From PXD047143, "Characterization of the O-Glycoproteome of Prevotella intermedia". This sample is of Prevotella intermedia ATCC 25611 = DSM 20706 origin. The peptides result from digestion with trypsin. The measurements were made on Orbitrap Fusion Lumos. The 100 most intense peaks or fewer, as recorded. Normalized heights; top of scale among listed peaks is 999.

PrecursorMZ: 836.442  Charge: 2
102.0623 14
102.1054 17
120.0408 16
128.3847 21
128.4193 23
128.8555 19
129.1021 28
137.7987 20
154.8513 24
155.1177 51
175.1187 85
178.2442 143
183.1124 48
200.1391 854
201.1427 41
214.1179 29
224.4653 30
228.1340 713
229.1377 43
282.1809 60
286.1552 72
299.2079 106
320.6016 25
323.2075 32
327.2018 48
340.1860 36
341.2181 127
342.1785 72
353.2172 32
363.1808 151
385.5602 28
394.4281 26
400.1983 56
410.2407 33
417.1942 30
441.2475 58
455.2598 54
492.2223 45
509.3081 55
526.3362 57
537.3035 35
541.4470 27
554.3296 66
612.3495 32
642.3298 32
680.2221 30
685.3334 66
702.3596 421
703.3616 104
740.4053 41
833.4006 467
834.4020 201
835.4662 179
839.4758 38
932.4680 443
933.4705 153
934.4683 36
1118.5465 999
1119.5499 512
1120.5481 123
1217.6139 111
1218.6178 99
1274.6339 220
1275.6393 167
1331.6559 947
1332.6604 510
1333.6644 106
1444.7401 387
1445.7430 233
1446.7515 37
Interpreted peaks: 175.12: y1 +R, 363.18: y3 +GM, 492.22: y4 +E, 702.36: y6 +PI, 833.40: y7 +M, 932.47: y8 +V, 1118.55: y9 +W, 1217.61: y10 +V, 1274.63: y11 +G, 1331.66: y12 +G, 1444.74: y13 +I, 228.13: b2 +NI, 341.22: b3 +I, 455.26: b5 +GG, 554.33: b6 +V, 740.41: b7 +W, 839.48: b8 +V, 685.33: y6-NH3, 323.21: b3-H2O, 537.30: b6-NH3, 200.14: a2, 526.34: a6, 214.12: int. GGV, 286.16: int. VW, 327.20: int. IGGV, 340.19: int. PIE, 400.20: int. GGVW, 417.19: int. WVM, 201.14: a2 M+1, 229.14: b2 M+1, 703.36: y6 M+1, 834.40: y7 M+1, 933.47: y8 M+1, 934.47: y8 M+2, 1119.55: y9 M+1, 1120.55: y9 M+2, 1218.62: y10 M+1, 1275.64: y11 M+1, 1332.66: y12 M+1, 1333.66: y12 M+2, 1445.74: y13 M+1, 1446.75: y13 M+2
Potential peptides:
* NIIGGVWVMPIEGMR (very strong)
Explained intensity: 88%
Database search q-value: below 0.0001
Order not fixed by the main ion series: N1-I2, P10-I11, G13-M14